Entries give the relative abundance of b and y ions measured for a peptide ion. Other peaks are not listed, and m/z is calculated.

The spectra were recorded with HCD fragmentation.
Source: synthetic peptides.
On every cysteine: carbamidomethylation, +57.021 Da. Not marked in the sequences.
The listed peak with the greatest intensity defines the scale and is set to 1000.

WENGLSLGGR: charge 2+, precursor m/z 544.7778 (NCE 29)
175.119, 50 (y1)
232.140, 30 (y2)
289.162, 200 (y3)
316.129, 270 (b2)
402.246, 150 (y4)
430.172, 30 (b3)
487.194, 10 (b4)
489.278, 440 (y5)
602.362, 90 (y6)
659.383, 320 (y7)
773.426, 1000 (y8)
902.469, 340 (y9)
914.437, 20 (b9)

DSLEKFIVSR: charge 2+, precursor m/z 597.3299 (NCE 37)
175.119, 210 (y1)
203.066, 210 (b2)
262.151, 130 (y2)
316.150, 90 (b3)
361.219, 240 (y3)
375.237, 120 (y6(2+))
439.758, 40 (y7(2+))
445.193, 50 (b4)
474.303, 400 (y4)
496.300, 50 (y8(2+))
539.816, 100 (y9(2+))
573.288, 10 (b5)
621.372, 1000 (y5)
720.356, 50 (b6)
749.467, 600 (y6)
833.440, 20 (b7)
878.509, 450 (y7)
991.594, 70 (y8)

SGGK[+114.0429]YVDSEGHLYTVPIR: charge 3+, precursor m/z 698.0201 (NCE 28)
145.061, 50 (b2)
175.119, 100 (y1)
202.082, 30 (b3)
385.256, 270 (y3)
444.220, 320 (b4)
484.324, 90 (y4)
499.793, 100 (y8(2+))
528.303, 140 (y9(2+))
585.372, 260 (y5)
592.825, 40 (y10(2+))
607.283, 160 (b5)
616.271, 230 (b11(2+))
636.341, 290 (y11(2+))
672.813, 110 (b12(2+))
693.854, 480 (y12(2+))
706.352, 100 (b6)
743.388, 560 (y13(2+))
748.435, 650 (y6)
754.344, 30 (b13(2+))
804.868, 20 (b14(2+))
821.379, 50 (b7)
824.920, 1000 (y14(2+))
854.402, 10 (b15(2+))
861.519, 310 (y7)
908.411, 20 (b8)
945.989, 40 (y15(2+))
974.500, 40 (y16(2+))
998.578, 40 (y8)
1037.453, 20 (b9)
1055.600, 60 (y9)
1094.475, 40 (b10)
1184.642, 20 (y10)
1231.534, 10 (b11)
1271.674, 10 (y11)
1386.701, 30 (y12)

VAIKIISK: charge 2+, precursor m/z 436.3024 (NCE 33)
147.113, 860 (y1)
171.113, 620 (b2)
234.145, 550 (y2)
284.197, 130 (b3)
294.708, 130 (y5(2+))
347.229, 520 (y3)
351.250, 310 (y6(2+))
386.768, 810 (y7(2+))
412.292, 100 (b4)
460.313, 600 (y4)
525.376, 220 (b5)
588.408, 1000 (y5)
638.460, 100 (b6)
701.492, 980 (y6)
772.529, 710 (y7)

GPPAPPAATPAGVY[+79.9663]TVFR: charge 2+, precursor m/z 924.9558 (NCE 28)
155.081, 50 (b2)
175.119, 30 (y1)
252.134, 110 (b3)
323.171, 100 (b4)
420.224, 60 (b5)
588.314, 20 (b7)
659.351, 50 (b8)
760.399, 40 (b9)
763.874, 1000 (y14(2+))
765.333, 10 (y5)
847.919, 20 (y16(2+))
896.445, 40 (y17(2+))
1089.513, 170 (y9)
1190.561, 60 (y10)
1261.598, 30 (y11)
1332.635, 70 (y12)
1429.688, 100 (y13)
1526.740, 170 (y14)
1527.724, 60 (b16)
1694.830, 60 (y16)

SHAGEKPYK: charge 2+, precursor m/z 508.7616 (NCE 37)
147.113, 160 (y1)
225.098, 1000 (b2)
296.135, 180 (b3)
310.176, 130 (y2)
353.157, 20 (b4)
354.177, 20 (b7(2+))
407.229, 540 (y3)
435.709, 10 (b8(2+))
465.246, 110 (y8(2+))
482.199, 70 (b5)
535.324, 80 (y4)
610.294, 50 (b6)
721.388, 140 (y6)
792.425, 370 (y7)

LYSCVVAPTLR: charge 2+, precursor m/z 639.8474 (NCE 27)
175.119, 30 (y1)
277.155, 290 (b2)
364.187, 100 (b3)
389.251, 10 (y3)
458.258, 60 (y8(2+))
486.303, 430 (y4)
501.774, 60 (y9(2+))
524.217, 50 (b4)
557.341, 600 (y5)
583.305, 40 (y10(2+))
623.286, 70 (b5)
656.409, 1000 (y6)
722.354, 40 (b6)
755.477, 400 (y7)
793.391, 20 (b7)
915.508, 210 (y8)
1002.540, 720 (y9)
1165.603, 40 (y10)

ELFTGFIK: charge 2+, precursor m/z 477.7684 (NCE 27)
147.113, 180 (y1)
243.134, 160 (b2)
260.197, 140 (y2)
283.171, 10 (y5(2+))
356.705, 320 (y6(2+))
390.202, 10 (b3)
407.265, 60 (y3)
413.247, 10 (y7(2+))
464.287, 650 (y4)
565.334, 900 (y5)
712.403, 1000 (y6)
825.487, 50 (y7)

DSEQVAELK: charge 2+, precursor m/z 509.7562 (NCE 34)
147.113, 430 (y1)
203.066, 390 (b2)
260.197, 890 (y2)
280.176, 10 (y5(2+))
332.109, 120 (b3)
389.239, 270 (y3)
460.167, 120 (b4)
460.277, 1000 (y4)
559.345, 810 (y5)
630.273, 10 (b6)
687.404, 490 (y6)
816.446, 330 (y7)
903.478, 20 (y8)

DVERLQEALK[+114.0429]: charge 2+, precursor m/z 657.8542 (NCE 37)
215.103, 80 (b2)
261.156, 1000 (y1)
344.145, 20 (b3)
371.198, 40 (b6(2+))
374.240, 310 (y2)
435.719, 70 (b7(2+))
445.277, 40 (y3)
471.238, 10 (b8(2+))
500.246, 160 (b4)
613.330, 90 (b5)
741.389, 210 (b6)
870.432, 750 (b7)
941.469, 720 (b8)
971.563, 30 (y7)
1054.553, 400 (b9)
1100.606, 50 (y8)

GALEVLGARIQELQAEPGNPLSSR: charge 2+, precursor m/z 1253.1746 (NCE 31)
175.119, 180 (y1)
242.150, 50 (b3)
262.151, 50 (y2)
349.183, 50 (y3)
371.193, 100 (b4)
470.261, 80 (b5)
559.320, 190 (y5)
583.345, 30 (b6)
640.366, 10 (b7)
673.363, 30 (y6)
711.404, 20 (b8)
730.384, 10 (y7)
827.437, 1000 (y8)
867.505, 70 (b9)
897.977, 20 (y16(2+))
933.495, 30 (y17(2+))
956.480, 90 (y9)
962.006, 40 (y18(2+))
980.589, 20 (b10)
1018.548, 40 (y19(2+))
1027.517, 70 (y10)
1068.082, 240 (y20(2+))
1108.647, 30 (b11)
1155.575, 60 (y11)
1189.145, 10 (y22(2+))
1224.664, 30 (y23(2+))
1237.690, 170 (b12)
1268.659, 180 (y12)
1350.774, 40 (b13)
1397.702, 30 (y13)
1478.833, 40 (b14)
1525.760, 60 (y14)
1549.870, 40 (b15)
1638.845, 50 (y15)
1678.912, 350 (b16)
1832.986, 10 (b18)
1947.029, 50 (b19)

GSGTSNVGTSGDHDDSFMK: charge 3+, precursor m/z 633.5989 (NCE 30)
145.061, 170 (b2)
147.113, 260 (y1)
202.082, 230 (b3)
278.153, 150 (y2)
303.130, 80 (b4)
440.187, 30 (y7(2+))
512.254, 130 (y4)
526.211, 90 (y9(2+))
569.727, 210 (y10(2+))
620.251, 120 (y11(2+))
627.281, 50 (y5)
648.762, 1000 (y12(2+))
698.296, 410 (y13(2+))
742.308, 100 (y6)
755.317, 250 (y14(2+))
798.833, 370 (y15(2+))
849.357, 70 (y16(2+))
877.868, 150 (y17(2+))
879.367, 160 (y7)
1051.415, 120 (y9)
1138.447, 130 (y10)
1239.495, 40 (y11)
1296.516, 230 (y12)

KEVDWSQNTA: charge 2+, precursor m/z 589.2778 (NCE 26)
191.103, 450 (y2)
258.145, 80 (b2)
305.146, 180 (y3)
357.213, 360 (b3)
373.179, 20 (b6(2+))
433.204, 70 (y4)
437.209, 20 (b7(2+))
472.240, 360 (b4)
494.230, 190 (b8(2+))
520.236, 140 (y5)
544.754, 1000 (b9(2+))
658.320, 670 (b5)
706.315, 30 (y6)
745.352, 280 (b6)
821.342, 30 (y7)
873.410, 740 (b7)
987.453, 720 (b8)
1088.501, 60 (b9)